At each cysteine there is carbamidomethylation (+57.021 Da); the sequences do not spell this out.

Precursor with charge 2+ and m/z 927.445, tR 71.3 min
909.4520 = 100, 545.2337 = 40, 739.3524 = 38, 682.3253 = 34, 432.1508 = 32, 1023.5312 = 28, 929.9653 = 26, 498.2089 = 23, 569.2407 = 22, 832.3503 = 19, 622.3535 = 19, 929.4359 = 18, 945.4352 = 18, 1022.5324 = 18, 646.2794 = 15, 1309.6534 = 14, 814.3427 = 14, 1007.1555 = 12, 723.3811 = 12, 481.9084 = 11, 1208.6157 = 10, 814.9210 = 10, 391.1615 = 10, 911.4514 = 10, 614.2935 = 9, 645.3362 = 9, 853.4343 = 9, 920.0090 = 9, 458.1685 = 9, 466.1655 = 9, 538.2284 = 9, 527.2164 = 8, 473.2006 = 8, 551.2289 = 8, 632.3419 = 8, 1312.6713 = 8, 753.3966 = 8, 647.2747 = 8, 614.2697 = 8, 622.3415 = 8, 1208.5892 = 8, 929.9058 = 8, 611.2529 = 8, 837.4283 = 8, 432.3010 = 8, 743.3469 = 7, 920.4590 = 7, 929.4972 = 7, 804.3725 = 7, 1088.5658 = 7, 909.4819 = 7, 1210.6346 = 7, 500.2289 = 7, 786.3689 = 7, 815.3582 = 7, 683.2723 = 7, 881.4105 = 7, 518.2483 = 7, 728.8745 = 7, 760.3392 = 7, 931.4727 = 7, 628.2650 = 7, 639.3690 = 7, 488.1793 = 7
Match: SPSCLTWLGLGIACYR
Confidence: very high
Elemental formula: C82H128N22O23S2 | Calculated mass: 1852.8964 Da | Share of listed intensity explained: 48% | Backbone bonds with an ion: 9 of 15 | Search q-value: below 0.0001 | Precursor neutral mass: 1852.875 Da | Stretches of unproven order: S1-C4, G9-L10, C14-R16
Fragment matches: 432.15 -> b_4; 498.21 -> y_3; 527.22 -> b_5-H2O; 545.23 -> b_5; 569.24 -> y_4; 628.27 -> b_6-H2O; 646.28 -> b_6; 682.33 -> y_5; 739.35 -> y_6; 814.34 -> b_7-H2O; 832.35 -> b_7; 909.45 -> y_8; 945.44 -> b_8; 1022.53 -> y_9; 1208.62 -> y_10; 1309.65 -> y_11

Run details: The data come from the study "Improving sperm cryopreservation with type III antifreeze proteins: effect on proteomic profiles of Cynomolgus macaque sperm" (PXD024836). The sample: organism: Macaca fascicularis; material: sperm. Enzyme used for proteolysis: trypsin. For these measurements the instrument was timsTOF Pro.